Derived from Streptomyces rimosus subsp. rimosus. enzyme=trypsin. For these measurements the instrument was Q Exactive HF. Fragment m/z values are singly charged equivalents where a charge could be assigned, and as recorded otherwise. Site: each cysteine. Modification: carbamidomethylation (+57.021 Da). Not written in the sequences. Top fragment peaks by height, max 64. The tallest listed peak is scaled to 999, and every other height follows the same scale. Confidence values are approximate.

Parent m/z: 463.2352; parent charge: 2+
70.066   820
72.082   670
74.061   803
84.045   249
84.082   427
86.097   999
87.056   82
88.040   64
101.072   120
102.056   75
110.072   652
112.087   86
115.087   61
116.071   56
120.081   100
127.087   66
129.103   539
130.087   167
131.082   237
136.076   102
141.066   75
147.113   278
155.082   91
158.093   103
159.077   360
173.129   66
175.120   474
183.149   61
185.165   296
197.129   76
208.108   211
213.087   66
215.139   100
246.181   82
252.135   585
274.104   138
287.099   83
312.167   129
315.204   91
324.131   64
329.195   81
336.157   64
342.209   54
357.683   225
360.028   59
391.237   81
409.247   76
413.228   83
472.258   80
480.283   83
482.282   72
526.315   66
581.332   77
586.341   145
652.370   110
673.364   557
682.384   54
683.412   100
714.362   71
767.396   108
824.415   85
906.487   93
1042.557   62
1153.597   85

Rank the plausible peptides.
TGDATAYVK, 99%

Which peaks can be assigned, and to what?
y1 at 147.113, y2 at 246.181, y3 at 409.247, y4 at 480.283, y5 at 581.332, y6 at 652.370, y7 at 767.396, y8 at 824.415, b2 at 159.077, b3 at 274.104, y1-H2O at 129.103, y1-NH3 at 130.087, y3-H2O at 391.237, b2-H2O at 141.066, a1 at 74.061, a2 at 131.082, int TAY at 336.157, imm. V at 72.082, imm. K-NH3 at 84.082, imm. D at 88.040, imm. Y at 136.076